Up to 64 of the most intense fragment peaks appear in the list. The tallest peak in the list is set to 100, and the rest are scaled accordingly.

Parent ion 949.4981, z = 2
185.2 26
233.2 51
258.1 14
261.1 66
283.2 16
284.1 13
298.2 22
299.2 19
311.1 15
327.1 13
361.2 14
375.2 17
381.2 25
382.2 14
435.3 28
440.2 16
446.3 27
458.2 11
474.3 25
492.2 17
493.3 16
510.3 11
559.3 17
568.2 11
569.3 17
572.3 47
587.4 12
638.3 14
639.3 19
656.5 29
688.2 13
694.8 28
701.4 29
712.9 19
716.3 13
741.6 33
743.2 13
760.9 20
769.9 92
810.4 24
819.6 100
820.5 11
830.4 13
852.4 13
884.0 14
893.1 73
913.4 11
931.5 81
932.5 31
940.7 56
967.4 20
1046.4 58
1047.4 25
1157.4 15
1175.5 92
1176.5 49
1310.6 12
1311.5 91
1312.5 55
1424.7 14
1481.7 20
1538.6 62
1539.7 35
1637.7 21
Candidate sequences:
1) IFVGGIK[Label:13C(6)15N(2)]EDTEEHHLR[Label:13C(6)15N(4)], probability 50%
2) LFVGGIK[Label:13C(6)15N(2)]EDTEEHHLR[Label:13C(6)15N(4)], probability 50%
Leucine and isoleucine cannot be told apart here.
Peaks accounted for under the best match: 185.2 = y1; 233.2 = a2; 261.1 = b2; 298.2 = y2; 435.3 = y3; 446.3 = a5; 474.3 = b5; 559.3 = a6; 569.3 = b6-18; 572.3 = y4; 587.4 = b6; 656.5 = y10^2; 701.4 = y5; 712.9 = y11^2; 741.6 = y12^2; 760.9 = y13-18^2; 769.9 = y13^2; 810.4 = y14-18^2; 819.6 = y14^2; 830.4 = y6; 852.4 = b8; 884.0 = y15-18^2; 893.1 = y15^2; 913.4 = y7-18; 931.5 = y7; 932.5 = y7 isotope; 940.7 = parent-18^2; 967.4 = b9; 1046.4 = y8; 1047.4 = y8 isotope; 1175.5 = y9; 1176.5 = y9 isotope; 1311.5 = y10; 1312.5 = y10 isotope; 1424.7 = y11; 1481.7 = y12; 1538.6 = y13; 1539.7 = y13 isotope; 1637.7 = y14

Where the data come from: Source organism: Homo sapiens. Instrument | Orbitrap Fusion. MS2 resolution: low (0.5 m/z tolerance).